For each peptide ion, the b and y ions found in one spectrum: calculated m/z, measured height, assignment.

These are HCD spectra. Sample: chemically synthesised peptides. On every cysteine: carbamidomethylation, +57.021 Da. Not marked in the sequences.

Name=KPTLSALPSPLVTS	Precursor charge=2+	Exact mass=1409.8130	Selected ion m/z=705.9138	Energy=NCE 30
#MZ,intensity,label
106.0499,3,y1
207.0975,100,y2
226.1550,9,b2
306.1660,12,y3
327.2027,2,b3
356.2236,2,b7²⁺
404.7500,4,b8²⁺
448.2660,11,b9²⁺
496.7924,58,b10²⁺
516.3028,27,y5
527.3188,6,b5
553.3344,38,b11²⁺
598.3559,19,b6
602.8687,13,b12²⁺
653.3925,17,b13²⁺
700.3876,14,y7
711.4399,91,b7
808.4927,5,b8
813.4716,3,y8
895.5247,55,b9
992.5775,3,b10
1105.6616,76,b11
1204.7300,43,b12

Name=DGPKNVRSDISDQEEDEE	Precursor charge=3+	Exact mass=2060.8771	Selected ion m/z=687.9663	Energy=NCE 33
#MZ,intensity,label
148.0604,100,y1
173.0557,2,b2
270.1085,3,b3
277.1030,10,y2
384.2116,2,b7²⁺
392.1300,8,y3
398.2034,3,b4
427.7276,10,b8²⁺
485.2411,51,b9²⁺
512.2463,4,b5
521.1725,2,y4
541.7831,24,b10²⁺
585.2991,51,b11²⁺
611.3148,5,b6
642.8126,98,b12²⁺
706.8419,57,b13²⁺
767.4158,4,b7
771.3632,46,b14²⁺
835.8845,34,b15²⁺
854.4479,6,b8
893.3979,40,b16²⁺
957.9193,4,b17²⁺
969.4749,14,b9
1082.5588,9,b10
1169.5909,11,b11
1284.6179,15,b12
1412.6764,4,b13

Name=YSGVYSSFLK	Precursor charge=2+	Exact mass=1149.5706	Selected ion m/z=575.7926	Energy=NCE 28
#MZ,intensity,label
147.1128,12,y1
251.1026,97,b2
260.1969,9,y2
308.1241,34,b3
372.7000,4,y6²⁺
407.1925,19,b4
407.2653,7,y3
422.2342,2,y7²⁺
494.2973,9,y4
581.3293,27,y5
744.3926,93,y6
843.4611,12,y7
900.4825,100,y8
987.5146,63,y9

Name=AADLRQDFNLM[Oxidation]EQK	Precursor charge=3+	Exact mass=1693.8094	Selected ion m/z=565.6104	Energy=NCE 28
#MZ,intensity,label
143.0815,28,b2
147.1128,7,y1
258.1085,9,b3
275.1714,4,y2
332.6703,2,y5²⁺
385.6932,6,b7²⁺
404.2140,4,y3
459.2274,2,b8²⁺
463.2260,1,y7²⁺
516.2489,5,b9²⁺
551.2494,20,y4
572.7909,5,b10²⁺
646.3086,1,b11²⁺
655.3522,2,b6
662.8193,9,y10²⁺
664.3334,18,y5
719.3614,34,y11²⁺
770.3792,19,b7
776.8749,100,y12²⁺
778.3763,20,y6
812.3934,39,y13²⁺
917.4476,8,b8
925.4448,3,y7
1031.4905,9,b9

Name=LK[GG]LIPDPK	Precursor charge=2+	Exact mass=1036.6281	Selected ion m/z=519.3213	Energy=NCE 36
#MZ,intensity,label
147.1128,15,y1
244.1656,100,y2
356.2292,14,b2
359.1925,1,y3
456.2453,18,y4
469.3133,29,b3
569.3293,4,y5
582.3973,9,b4
794.4771,2,b6
924.5513,2,y7

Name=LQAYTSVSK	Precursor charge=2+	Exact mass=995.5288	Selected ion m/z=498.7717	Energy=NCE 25
#MZ,intensity,label
234.1448,4,y2
242.1499,47,b2
313.1870,9,b3
420.2453,3,y4
442.2296,7,y8²⁺
521.2930,7,y5
684.3563,16,y6
755.3934,100,y7
883.4520,7,y8